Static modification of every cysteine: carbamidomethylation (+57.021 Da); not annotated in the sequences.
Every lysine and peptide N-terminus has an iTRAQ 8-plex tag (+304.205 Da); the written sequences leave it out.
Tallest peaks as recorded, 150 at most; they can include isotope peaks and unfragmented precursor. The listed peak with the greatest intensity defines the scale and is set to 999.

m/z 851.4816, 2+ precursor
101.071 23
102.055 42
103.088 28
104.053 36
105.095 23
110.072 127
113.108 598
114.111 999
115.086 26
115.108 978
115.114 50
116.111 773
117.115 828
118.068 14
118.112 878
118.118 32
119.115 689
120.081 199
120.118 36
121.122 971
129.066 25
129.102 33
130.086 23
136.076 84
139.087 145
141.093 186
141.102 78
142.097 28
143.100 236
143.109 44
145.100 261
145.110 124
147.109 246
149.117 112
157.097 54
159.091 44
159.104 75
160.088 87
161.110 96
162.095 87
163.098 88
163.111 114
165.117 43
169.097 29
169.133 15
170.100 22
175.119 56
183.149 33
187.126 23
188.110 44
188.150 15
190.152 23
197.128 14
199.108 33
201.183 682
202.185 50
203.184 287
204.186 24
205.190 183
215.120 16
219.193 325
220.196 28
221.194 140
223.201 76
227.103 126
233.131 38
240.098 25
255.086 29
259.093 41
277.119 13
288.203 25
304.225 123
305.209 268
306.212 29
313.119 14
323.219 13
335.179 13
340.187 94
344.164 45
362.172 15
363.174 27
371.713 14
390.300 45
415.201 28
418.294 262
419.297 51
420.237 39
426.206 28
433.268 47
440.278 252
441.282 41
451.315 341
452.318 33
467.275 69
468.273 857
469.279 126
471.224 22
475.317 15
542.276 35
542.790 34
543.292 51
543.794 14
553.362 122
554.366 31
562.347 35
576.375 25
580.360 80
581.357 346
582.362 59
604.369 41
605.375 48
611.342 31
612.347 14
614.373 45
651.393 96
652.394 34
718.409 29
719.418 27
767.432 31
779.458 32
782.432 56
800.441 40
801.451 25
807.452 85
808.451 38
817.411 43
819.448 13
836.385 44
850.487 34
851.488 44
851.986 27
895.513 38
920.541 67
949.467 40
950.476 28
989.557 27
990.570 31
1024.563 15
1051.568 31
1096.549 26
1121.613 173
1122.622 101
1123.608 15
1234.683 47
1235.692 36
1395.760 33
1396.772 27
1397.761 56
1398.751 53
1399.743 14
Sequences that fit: {"YLPELMAEK": "99%"}
Mods: only the fixed ones
Elemental formula: C64[13C]14H128N16[15N]2O21S
Precursor mass error: -8.6 ppm
Share of listed intensity explained: 61%
Cleavages seen: 8 of 8
Neutral mass: 1700.949 Da
Matched peaks: reporter ion = 114.11, reporter ion = 115.11, reporter ion = 121.12, reporter ion = 118.11, b1 = 468.27, reporter ion = 117.12, reporter ion = 116.11, reporter ion = 119.12, reporter ion = 113.11, b2 = 581.36, y1 = 451.32, whole tag = 305.21, a1 = 440.28, y7 = 1121.61, b1 M+1 = 469.28, a2 = 553.36, y7 M+1 = 1122.62, y3 = 651.39, int. LPE = 340.19, b4 = 807.45, imm(Y) = 136.08, y2 = 580.36, b5 = 920.54, b2 M+1 = 582.36, y4 = 782.43, reporter ion = 115.11, y8 = 1234.68, parent++ = 851.49, imm(E) = 102.06, a1 M+1 = 441.28, y5 = 895.51, b4 M+1 = 808.45, reporter ion = 120.12, y8 M+1 = 1235.69, imm(M) = 104.05, y2-H2O = 562.35, y3 M+1 = 652.39, y1 M+1 = 452.32, reporter ion = 118.12, a4 = 779.46, a2 M+1 = 554.37, b6 = 1051.57, whole tag M+1 = 306.21, parent++ M+1 = 851.99, int. PELM = 471.22, y6 = 1024.56

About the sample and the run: The biological source of the sample is Homo sapiens. Experimental condition: material: uterosacral ligament connective tissue. For digestion, trypsin was used. Instrument: Q Exactive.